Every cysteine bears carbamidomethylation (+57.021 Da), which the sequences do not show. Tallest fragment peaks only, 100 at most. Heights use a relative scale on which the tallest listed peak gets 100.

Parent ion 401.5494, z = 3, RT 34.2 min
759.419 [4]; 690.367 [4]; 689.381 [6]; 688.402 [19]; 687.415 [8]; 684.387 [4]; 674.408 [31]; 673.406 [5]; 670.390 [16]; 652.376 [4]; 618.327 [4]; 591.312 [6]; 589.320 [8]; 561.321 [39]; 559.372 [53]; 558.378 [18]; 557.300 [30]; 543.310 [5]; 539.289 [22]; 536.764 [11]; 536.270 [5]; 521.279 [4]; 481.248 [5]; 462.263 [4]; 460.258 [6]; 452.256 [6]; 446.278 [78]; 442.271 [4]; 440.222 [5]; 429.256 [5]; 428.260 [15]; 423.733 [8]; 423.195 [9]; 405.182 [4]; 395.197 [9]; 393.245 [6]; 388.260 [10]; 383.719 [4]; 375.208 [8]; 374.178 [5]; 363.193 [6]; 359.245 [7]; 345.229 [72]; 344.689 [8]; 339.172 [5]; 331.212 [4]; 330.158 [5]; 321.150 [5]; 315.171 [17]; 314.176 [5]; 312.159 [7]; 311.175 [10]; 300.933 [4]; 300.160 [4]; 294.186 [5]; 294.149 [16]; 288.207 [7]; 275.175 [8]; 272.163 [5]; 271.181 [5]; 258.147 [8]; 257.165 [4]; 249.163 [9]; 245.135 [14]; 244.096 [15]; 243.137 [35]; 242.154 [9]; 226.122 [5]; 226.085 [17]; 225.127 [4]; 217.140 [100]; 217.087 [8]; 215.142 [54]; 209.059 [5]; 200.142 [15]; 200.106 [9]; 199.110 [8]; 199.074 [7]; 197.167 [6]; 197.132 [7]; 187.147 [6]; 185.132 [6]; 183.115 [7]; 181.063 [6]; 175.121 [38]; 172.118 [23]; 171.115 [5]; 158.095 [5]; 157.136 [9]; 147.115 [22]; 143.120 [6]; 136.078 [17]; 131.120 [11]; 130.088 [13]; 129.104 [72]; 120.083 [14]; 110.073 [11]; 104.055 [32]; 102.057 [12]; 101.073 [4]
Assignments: 101.073 [Q immonium], 110.073 [H immonium], 120.083 [F immonium], 129.104 [y1-18], 130.088 [y1-17], 147.115 [y1], 183.115 [y3^2+], 225.127 [b2-17], 242.154 [b2], 294.186 [y2], 339.172 [b3-18], 423.733 [y8^2+], 452.256 [y4], 481.248 [y9^2+], 536.270 [y10-18^2+], 536.764 [y10-17^2+], 589.320 [y5], 684.387 [y6-18], 759.419 [y7]
Proposed sequence: LQDSGLHSAFK, probability 90%
Molecular formula: C53H83N15O17
Calculated monoisotopic mass: 1201.6091 Da
Bond coverage: 8 of 10
From protein: YjjG family noncanonical pyrimidine nucleotidase (RAK27_01575, A0AAW9JPT9)
Protein positions: 133-143
Precursor neutral mass: 1201.626 Da

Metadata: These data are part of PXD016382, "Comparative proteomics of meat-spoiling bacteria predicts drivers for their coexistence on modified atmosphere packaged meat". Recorded for this sample: material: bacterial cells; medium: meat simulation medium; time: exponential growth phase. Protein digestion was performed with trypsin. Spectra were recorded on Q Exactive HF-X using HCD fragmentation.